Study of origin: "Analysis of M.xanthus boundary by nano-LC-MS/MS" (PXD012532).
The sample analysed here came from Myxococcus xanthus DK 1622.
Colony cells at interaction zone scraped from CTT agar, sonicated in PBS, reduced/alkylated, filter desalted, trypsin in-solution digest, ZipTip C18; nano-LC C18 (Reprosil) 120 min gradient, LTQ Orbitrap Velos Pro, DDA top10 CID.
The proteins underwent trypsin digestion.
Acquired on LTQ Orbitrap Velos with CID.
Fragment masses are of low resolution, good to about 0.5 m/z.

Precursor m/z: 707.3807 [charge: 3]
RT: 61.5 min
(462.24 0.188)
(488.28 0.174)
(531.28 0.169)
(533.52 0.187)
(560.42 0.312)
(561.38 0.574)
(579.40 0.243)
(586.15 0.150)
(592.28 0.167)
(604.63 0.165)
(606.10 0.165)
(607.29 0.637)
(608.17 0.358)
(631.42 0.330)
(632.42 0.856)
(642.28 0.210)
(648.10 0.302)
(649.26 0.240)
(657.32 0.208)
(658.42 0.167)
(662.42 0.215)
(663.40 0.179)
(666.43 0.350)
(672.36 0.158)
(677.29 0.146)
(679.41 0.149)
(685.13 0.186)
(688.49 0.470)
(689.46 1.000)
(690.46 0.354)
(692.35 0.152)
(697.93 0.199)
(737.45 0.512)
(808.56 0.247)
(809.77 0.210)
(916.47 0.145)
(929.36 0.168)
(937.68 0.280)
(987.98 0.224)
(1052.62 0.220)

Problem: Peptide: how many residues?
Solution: The peptide has 20 residues.

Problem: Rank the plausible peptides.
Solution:
- MGTLVRPLEADEAASPHVVK (almost certain)

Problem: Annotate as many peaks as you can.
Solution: y5 = 579.40; y6 = 666.43; y7 = 737.45; y8 = 808.56; y9 = 937.68; y10 = 1052.62; b11++ = 592.28; b13++ = 692.35; y5-H2O = 561.38; b12-H2O++ = 648.10

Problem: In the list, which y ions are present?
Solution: y5, y6, y7, y8, y9 and y10.